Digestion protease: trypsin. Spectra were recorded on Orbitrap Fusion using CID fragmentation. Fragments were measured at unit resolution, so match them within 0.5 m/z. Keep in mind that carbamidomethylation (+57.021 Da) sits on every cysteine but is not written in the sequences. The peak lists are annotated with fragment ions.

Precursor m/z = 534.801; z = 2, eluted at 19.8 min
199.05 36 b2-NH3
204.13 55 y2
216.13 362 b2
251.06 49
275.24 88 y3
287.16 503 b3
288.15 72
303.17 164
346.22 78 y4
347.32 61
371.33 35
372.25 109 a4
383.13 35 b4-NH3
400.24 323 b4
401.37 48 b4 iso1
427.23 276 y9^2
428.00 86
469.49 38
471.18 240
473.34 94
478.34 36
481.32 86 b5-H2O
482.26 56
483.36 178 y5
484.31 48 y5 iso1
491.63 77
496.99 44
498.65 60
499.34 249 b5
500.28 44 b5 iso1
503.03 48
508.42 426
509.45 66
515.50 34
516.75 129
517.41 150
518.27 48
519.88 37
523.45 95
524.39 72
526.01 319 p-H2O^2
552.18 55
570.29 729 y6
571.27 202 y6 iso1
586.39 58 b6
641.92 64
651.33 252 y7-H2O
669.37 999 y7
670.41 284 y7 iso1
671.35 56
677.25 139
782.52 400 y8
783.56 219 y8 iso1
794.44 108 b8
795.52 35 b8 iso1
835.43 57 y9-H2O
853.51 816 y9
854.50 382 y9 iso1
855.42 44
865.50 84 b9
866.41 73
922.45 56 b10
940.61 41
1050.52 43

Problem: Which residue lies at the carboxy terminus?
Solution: Residue: lysine (K).

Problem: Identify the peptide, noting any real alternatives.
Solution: SQALVSHAAGK
P(correct): 99%

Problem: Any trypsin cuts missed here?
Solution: No, none.

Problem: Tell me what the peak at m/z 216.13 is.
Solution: You are looking at b2 at m/z 216.13, which corresponds to the first 2 residues (SQ), charge 1+.